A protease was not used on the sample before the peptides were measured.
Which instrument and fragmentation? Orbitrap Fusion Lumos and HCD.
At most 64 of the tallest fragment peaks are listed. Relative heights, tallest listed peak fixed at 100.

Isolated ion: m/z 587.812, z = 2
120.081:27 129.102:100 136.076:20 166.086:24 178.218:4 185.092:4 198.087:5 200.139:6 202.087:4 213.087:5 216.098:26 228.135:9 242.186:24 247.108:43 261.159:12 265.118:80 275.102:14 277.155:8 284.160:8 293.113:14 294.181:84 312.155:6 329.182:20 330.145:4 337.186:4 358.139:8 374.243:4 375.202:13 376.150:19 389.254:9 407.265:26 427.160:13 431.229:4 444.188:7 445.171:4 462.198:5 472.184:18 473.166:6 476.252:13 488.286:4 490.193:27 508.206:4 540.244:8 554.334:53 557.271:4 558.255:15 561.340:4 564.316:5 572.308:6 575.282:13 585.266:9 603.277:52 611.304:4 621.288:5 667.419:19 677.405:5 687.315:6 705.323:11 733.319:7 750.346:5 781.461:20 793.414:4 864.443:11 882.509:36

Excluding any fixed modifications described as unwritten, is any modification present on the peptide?
No, none to report.

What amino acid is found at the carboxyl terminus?
Phenylalanine, written F.

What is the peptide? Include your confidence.
EYTNIFLKF (confidence 99%)

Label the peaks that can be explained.
166.086 -> y(1), 294.181 -> y(2), 407.265 -> y(3), 554.334 -> y(4), 667.419 -> y(5), 781.461 -> y(6), 882.509 -> y(7), 293.113 -> b(2), 508.206 -> b(4), 621.288 -> b(5), 277.155 -> y(2)-NH3, 389.254 -> y(3)-H2O, 275.102 -> b(2)-H2O, 376.150 -> b(3)-H2O, 490.193 -> b(4)-H2O, 603.277 -> b(5)-H2O, 750.346 -> b(6)-H2O, 265.118 -> a(2), 198.087 -> int. TN-H2O, 200.139 -> int. NI-CO, 216.098 -> int. TN, 228.135 -> int. NI, 242.186 -> int. LK, 261.159 -> int. IF, 329.182 -> int. TNI, 374.243 -> int. IFL, 375.202 -> int. NIF, 476.252 -> int. TNIF, 488.286 -> int. NIFL, 120.081 -> immonium F, 136.076 -> immonium Y

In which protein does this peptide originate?
Coagulation factor IX (F9, P00740), residues 340 to 348.

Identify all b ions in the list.
b2, b4 and b5.

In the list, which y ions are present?
y1, y2, y3, y4, y5, y6 and y7.